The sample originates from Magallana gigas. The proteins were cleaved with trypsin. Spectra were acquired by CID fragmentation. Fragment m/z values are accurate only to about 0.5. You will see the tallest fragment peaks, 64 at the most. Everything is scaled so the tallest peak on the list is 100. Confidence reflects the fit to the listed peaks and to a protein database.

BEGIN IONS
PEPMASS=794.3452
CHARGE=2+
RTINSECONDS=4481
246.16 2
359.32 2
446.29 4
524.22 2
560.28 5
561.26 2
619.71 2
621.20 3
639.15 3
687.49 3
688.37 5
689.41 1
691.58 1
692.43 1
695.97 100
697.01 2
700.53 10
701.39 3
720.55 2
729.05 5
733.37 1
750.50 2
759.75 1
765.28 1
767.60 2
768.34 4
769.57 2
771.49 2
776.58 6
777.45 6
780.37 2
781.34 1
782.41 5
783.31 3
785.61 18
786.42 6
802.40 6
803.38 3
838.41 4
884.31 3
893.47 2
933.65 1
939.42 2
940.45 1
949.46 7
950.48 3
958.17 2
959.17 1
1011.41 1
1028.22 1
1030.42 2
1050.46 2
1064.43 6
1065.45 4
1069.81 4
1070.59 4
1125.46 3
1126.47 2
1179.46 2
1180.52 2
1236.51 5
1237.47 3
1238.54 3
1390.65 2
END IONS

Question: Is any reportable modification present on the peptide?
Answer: Nope.

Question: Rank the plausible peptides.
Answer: MGYGDDFNQNSIAR, 0.99

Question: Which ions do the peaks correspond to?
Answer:
- precursor-H2O++, 785.61
- y12++, 700.53
- y8, 949.46
- y9, 1064.43
- y7, 802.40
- y5, 560.28
- y11, 1236.51
- y13++, 729.05
- y6, 688.37
- b7-H2O, 768.34
- y4, 446.29
- y9 isotope, 1065.45
- b6, 639.15
- b10-NH3, 1125.46
- y11 isotope, 1237.47
- y8 isotope, 950.48
- y7 isotope, 803.38
- b6-H2O, 621.20
- y3, 359.32
- b5, 524.22
- b10-NH3 isotope, 1126.47
- y2, 246.16
- y5 isotope, 561.26
- y6 isotope, 689.41